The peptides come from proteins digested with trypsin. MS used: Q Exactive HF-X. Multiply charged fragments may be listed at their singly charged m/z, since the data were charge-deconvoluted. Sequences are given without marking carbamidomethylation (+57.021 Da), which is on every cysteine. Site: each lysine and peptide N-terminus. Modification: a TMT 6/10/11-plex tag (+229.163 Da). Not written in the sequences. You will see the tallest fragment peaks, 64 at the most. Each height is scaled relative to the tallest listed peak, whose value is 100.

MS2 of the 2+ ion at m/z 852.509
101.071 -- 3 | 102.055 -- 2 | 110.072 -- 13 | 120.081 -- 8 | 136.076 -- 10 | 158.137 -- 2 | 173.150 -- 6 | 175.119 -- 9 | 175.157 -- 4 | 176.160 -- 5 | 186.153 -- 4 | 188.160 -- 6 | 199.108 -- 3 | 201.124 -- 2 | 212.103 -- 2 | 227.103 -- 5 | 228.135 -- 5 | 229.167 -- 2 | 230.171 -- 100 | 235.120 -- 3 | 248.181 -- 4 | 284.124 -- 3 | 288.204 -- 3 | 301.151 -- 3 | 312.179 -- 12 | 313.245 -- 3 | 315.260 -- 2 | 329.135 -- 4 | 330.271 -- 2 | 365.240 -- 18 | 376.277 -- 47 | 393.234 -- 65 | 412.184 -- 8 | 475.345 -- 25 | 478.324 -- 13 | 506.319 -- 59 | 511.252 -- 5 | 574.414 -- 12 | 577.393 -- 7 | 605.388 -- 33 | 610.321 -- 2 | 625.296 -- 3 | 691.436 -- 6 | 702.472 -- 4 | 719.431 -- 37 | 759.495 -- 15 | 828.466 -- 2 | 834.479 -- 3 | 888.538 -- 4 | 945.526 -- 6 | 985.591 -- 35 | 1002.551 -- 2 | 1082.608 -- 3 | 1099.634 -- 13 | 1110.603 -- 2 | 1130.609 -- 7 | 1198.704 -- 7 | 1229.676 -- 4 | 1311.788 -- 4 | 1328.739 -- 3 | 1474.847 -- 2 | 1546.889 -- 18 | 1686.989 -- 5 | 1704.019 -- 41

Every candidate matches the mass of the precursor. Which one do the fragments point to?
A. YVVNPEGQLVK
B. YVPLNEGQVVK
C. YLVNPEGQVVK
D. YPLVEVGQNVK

C, which is YLVNPEGQVVK. Counting the matched b and y ions gives 6 for A, 13 for B, 19 for C and 6 for D.

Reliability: 0.99
Matched peaks:
y1: 376.28
y2: 475.35
y3: 574.41
y4: 702.47
y5: 759.50
y6: 888.54
y7: 985.59
y8: 1099.63
y9: 1198.70
y10: 1311.79
b1: 393.23
b2: 506.32
b3: 605.39
b4: 719.43
b6: 945.53
b7: 1002.55
b8: 1130.61
b9: 1229.68
b10: 1328.74
y8-NH3: 1082.61
a1: 365.24
a2: 478.32
a3: 577.39
a4: 691.44
precursor: 1704.02
int PE-CO: 199.11
int NP: 212.10
int PE: 227.10
int QV: 228.14
int PEG: 284.12
int PEGQ: 412.18
int PEGQV: 511.25
int PEGQVV: 610.32
immonium Q: 101.07
immonium E: 102.06
immonium Y: 136.08
tag ion: 230.17